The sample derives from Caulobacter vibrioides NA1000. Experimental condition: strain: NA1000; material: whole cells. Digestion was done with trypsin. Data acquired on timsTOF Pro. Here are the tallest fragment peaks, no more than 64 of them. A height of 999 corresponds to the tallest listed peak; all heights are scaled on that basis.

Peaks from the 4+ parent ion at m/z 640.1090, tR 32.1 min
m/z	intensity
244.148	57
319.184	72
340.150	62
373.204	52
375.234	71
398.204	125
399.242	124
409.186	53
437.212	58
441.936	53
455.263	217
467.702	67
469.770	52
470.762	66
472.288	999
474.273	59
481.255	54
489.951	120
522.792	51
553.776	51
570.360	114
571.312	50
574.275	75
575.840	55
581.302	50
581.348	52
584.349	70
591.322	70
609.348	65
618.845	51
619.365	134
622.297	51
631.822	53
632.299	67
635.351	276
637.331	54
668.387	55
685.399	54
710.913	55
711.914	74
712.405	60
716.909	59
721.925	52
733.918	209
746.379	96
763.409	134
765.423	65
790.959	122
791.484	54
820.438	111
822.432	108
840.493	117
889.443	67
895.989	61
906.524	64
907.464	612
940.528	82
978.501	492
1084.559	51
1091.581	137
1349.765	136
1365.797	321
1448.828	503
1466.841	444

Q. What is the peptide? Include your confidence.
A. IKGASINGVKPTAQTIASGQYPLSR
Certainty: confident
Competing matches: none

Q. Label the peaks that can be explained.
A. {"y4": 472.288, "y8": 907.464, "b15-H2O": 1448.828, "y9": 978.501, "b15": 1466.841, "b14": 1365.797, "y5": 635.351, "y4-NH3": 455.263, "b15^2": 733.918, "y10": 1091.581, "b13^2": 619.365, "y6": 763.409, "int. PTAQ": 398.204, "b9": 840.493, "b6": 570.360, "y7": 820.438, "y6-NH3": 746.379, "y3": 375.234, "y8-H2O": 889.443, "y6-H2O^2": 373.204}